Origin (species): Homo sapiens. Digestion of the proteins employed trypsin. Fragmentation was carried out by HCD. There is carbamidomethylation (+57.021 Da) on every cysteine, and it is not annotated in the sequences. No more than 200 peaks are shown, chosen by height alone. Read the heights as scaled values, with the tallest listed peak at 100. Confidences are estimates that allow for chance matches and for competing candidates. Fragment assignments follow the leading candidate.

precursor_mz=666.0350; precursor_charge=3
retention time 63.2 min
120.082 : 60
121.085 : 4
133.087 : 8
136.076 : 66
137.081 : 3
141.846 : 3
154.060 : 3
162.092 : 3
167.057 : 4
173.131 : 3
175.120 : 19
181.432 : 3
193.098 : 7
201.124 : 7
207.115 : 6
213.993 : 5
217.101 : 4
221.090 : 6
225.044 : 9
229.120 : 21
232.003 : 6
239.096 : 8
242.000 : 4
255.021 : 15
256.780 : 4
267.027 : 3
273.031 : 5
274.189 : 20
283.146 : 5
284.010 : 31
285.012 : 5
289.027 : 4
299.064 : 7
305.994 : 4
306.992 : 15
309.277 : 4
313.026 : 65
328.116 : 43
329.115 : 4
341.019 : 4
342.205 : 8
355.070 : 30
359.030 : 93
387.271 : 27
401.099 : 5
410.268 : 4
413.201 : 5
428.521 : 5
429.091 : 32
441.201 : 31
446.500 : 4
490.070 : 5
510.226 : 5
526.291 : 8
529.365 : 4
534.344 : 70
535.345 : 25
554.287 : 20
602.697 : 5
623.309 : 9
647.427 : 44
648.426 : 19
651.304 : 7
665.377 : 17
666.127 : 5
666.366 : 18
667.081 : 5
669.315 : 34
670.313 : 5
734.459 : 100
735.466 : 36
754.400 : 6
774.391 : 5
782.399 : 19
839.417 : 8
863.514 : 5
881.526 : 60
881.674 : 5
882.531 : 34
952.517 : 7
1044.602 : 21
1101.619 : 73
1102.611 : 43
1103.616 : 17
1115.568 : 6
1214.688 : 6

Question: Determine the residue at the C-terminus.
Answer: R, that is, arginine.

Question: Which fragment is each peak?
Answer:
- 734.46: y6
- 1101.62: y9
- 534.34: y4
- 136.08: imm Y
- 120.08: imm F
- 881.53: y7
- 647.43: y5
- 328.12: int PDD
- 735.47: y6+i
- 882.53: y7+i
- 669.32: b6
- 441.20: int DLPD
- 387.27: y3
- 535.35: y4+i
- 229.12: b2
- 1044.60: y8
- 554.29: b5
- 274.19: y2
- 648.43: y5+i
- 175.12: y1
- 782.40: b7
- 342.21: b3
- 526.29: a5
- 651.30: b6-18
- 201.12: a2
- 754.40: a7
- 1115.57: b10
- 1214.69: y10
- 670.31: b6+i
- 863.51: y7-18
- 121.09: imm F+i
- 137.08: imm Y+i

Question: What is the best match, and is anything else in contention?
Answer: LDLPDDLIGYFSLFLVR
Conf.: 0.99
Could also be: n/a

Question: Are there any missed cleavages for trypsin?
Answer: No missed cleavages.

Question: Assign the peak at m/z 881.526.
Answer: The ion y7 gives the peak at m/z 881.526; it corresponds to the last 7 residues (FSLFLVR), charge 1+.

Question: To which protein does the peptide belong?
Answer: Sorting nexin-17 (SNX17, Q15036), residues 150 to 166.

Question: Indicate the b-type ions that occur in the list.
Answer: b2, b3, b5, b6, b7 and b10.